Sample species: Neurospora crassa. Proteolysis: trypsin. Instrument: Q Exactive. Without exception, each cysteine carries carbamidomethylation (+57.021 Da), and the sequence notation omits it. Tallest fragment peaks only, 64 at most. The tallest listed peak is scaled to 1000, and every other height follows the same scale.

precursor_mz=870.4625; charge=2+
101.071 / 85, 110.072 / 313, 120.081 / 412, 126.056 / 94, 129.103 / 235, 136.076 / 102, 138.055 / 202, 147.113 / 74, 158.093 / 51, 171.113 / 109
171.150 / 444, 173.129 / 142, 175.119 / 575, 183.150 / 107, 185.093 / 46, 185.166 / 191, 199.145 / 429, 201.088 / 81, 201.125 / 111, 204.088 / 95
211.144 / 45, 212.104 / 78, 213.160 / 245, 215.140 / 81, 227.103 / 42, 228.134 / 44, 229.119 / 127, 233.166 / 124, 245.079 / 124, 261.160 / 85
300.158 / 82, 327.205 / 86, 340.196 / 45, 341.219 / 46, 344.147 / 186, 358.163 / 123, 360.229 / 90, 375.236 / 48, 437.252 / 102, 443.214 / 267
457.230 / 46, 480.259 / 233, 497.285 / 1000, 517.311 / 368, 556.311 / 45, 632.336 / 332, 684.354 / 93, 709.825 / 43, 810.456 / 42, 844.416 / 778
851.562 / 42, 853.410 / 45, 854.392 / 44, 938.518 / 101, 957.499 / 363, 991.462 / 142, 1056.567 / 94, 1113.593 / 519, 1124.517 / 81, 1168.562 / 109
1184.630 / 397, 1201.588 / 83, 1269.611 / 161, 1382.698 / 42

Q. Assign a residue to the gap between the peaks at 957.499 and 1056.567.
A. Measured gap 99.068 versus residue mass 99.068: a match to valine (V).

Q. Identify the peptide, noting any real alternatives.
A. VVEDIAGVIPDDTIQR - very high, 99%

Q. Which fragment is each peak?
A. 101.071 (immonium Q), 158.093 (y1-NH3), 171.150 (a2), 175.119 (y1), 183.150 (int. IP-CO), 185.166 (int. VI-CO), 199.145 (b2), 201.125 (int. VE-CO), 211.144 (int. IP), 213.160 (int. VI), 215.140 (int. TI), 228.134 (int. AGV), 229.119 (int. VE), 245.079 (int. ED), 300.158 (int. DIA), 341.219 (int. IAGV), 344.147 (int. VED), 358.163 (int. EDI), 443.214 (b4), 457.230 (int. VEDI), 517.311 (y4), 632.336 (y5), 684.354 (b7), 844.416 (y7), 957.499 (y8), 1056.567 (y9), 1113.593 (y10), 1184.630 (y11)

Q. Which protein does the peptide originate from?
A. Replication factor C subunit 2 (NCU02687, Q7SH42), residues 281 to 296.

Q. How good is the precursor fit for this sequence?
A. We calculate m/z 870.4623, so the error is +0.2 ppm.

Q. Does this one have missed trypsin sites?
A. No site was missed.